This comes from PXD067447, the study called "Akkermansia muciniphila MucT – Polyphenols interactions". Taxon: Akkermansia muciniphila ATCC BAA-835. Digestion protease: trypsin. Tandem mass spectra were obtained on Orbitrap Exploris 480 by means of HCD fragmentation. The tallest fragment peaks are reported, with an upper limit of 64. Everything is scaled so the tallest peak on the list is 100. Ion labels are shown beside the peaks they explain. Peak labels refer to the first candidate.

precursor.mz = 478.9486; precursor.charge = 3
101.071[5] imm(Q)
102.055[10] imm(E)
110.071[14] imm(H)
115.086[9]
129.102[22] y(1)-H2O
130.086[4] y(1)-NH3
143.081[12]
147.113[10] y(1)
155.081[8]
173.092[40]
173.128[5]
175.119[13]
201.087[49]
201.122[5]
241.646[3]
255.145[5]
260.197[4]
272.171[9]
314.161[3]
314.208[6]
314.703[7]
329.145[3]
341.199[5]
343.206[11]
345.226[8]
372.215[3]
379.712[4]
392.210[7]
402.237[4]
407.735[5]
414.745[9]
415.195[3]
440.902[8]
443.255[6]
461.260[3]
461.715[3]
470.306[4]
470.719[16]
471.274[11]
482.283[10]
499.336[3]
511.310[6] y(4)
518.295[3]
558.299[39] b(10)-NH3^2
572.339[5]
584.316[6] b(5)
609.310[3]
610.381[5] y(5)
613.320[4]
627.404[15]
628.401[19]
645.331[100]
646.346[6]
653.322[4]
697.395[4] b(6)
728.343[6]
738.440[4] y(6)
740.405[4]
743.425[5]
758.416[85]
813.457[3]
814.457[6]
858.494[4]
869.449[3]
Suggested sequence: GREQILQVHARK [fairly confident, 90%]
PTMs: none
Precursor error: +1.7 ppm
Share of listed intensity explained: 18%
Protein match: ATP-dependent zinc metalloprotease FtsH (ftsH, B2UMY1)
Residues: 467-478